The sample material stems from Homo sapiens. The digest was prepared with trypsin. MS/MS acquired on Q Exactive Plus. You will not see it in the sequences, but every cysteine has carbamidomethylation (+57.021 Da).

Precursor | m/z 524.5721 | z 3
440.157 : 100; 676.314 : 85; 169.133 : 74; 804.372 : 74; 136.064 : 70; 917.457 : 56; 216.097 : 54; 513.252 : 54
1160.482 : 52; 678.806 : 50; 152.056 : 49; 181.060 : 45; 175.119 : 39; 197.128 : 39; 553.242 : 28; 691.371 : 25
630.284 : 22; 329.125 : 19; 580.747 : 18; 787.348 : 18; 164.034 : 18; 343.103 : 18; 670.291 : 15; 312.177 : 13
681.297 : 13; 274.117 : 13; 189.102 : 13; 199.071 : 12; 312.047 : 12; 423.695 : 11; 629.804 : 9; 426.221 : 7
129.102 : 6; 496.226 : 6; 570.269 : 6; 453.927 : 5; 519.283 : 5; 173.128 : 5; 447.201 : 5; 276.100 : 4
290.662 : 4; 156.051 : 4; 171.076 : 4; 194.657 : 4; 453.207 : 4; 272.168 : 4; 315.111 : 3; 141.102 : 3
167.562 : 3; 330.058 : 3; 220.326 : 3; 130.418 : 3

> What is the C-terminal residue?
That is arginine (R).

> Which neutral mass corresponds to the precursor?
In daltons, 1570.694, from (m/z − 1.00728) × 3.

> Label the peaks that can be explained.
y1	175.119
y2	312.177
y3	426.221
y4	513.252
y5	676.314
y6	804.372
y7	917.457
y8	1160.482
y8++	580.747
y9++	630.284
y10++	678.806
b2	216.097
y4-NH3	496.226
y6-NH3	787.348
y10-NH3++	670.291
b2-NH3	199.071
int(PV-CO)	169.133
int(PV)	197.128
int(VY(ph)-CO)	315.111
int(VY(ph))	343.103
int(PVY(ph))	440.157
int(PVY(ph)I)	553.242
int(PVY(ph)IQ)	681.297

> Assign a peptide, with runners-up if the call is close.
SQPVY(ph)IQYSNHR (prob. 0.99)

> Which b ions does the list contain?
b2.